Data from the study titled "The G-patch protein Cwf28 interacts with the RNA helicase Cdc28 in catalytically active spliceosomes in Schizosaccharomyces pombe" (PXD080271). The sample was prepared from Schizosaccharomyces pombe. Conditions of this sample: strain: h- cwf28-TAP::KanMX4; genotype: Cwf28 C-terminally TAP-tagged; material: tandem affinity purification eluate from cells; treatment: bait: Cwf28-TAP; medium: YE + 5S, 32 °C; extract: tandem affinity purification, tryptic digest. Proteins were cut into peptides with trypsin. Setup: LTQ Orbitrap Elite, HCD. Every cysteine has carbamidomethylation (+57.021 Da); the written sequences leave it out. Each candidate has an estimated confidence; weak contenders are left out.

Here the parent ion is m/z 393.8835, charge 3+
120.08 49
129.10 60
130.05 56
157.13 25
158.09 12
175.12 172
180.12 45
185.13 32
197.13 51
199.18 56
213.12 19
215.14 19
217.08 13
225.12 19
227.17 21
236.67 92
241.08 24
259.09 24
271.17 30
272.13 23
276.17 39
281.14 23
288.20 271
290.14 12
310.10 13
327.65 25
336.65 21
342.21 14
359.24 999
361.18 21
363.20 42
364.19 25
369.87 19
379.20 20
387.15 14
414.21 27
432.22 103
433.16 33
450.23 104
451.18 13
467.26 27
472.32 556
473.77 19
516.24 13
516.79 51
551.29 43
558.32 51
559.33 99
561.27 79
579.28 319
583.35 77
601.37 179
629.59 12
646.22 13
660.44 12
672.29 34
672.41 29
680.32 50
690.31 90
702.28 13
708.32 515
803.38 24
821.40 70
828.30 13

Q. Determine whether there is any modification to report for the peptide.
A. No modification to report.

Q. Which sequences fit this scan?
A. KFSSEELALR (prob. 99%)

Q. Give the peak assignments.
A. 120.08 immonium F; 157.13 internal-LA-CO; 158.09 y1-NH3; 175.12 y1; 180.12 y3(2+); 185.13 internal-LA; 217.08 internal-SE; 236.67 y4(2+); 241.08 internal-EE-H2O; 259.09 internal-EE; 271.17 y2-NH3; 276.17 b2; 281.14 b5-H2O(2+); 288.20 y2; 290.14 b5(2+); 342.21 y3-NH3; 359.24 y3; 363.20 b3; 432.22 b4-H2O; 433.16 internal-SSEE; 450.23 b4; 451.18 internal-FSSE; 472.32 y4; 551.29 a5; 561.27 b5-H2O; 579.28 b5; 583.35 y5-H2O; 601.37 y5; 680.32 a6; 690.31 b6-H2O; 708.32 b6; 821.40 b7